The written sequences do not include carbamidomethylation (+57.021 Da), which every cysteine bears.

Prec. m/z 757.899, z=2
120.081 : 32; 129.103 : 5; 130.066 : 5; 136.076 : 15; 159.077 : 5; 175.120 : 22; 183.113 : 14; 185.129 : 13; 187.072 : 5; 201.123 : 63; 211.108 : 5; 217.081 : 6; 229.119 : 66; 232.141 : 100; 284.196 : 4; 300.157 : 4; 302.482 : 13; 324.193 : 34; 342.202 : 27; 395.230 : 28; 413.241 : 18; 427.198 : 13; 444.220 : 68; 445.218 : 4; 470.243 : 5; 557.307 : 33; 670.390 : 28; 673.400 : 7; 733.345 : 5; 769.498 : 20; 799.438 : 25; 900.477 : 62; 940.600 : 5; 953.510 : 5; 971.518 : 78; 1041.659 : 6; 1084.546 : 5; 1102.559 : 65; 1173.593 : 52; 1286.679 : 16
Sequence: EVLAMATELLPDGR
Conf.: 99%
Calculated mass: 1513.7810 Da
Intensity explained: 84%
Bond coverage: 11 of 13
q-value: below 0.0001
Peak annotations: 175.120 (y(1)), 185.129 (int(LA)), 201.123 (a(2)), 211.108 (b(2)-H2O), 229.119 (b(2)), 232.141 (y(2)), 284.196 (int(VLA)), 324.193 (b(3)-H2O), 342.202 (b(3)), 395.230 (b(4)-H2O), 413.241 (b(4)), 427.198 (y(4)-NH3), 444.220 (y(4)), 557.307 (y(5)), 670.390 (y(6)), 799.438 (y(7)), 900.477 (y(8)), 953.510 (y(9)-H2O), 971.518 (y(9)), 1084.546 (y(10)-H2O), 1102.559 (y(10)), 1173.593 (y(11)), 1286.679 (y(12))

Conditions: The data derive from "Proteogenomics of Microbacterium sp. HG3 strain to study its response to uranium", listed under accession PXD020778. Sample organism: Microbacterium sp. Conditions of this sample: strain: HG3. Protein digestion was performed with trypsin. Which instrument? Q Exactive HF.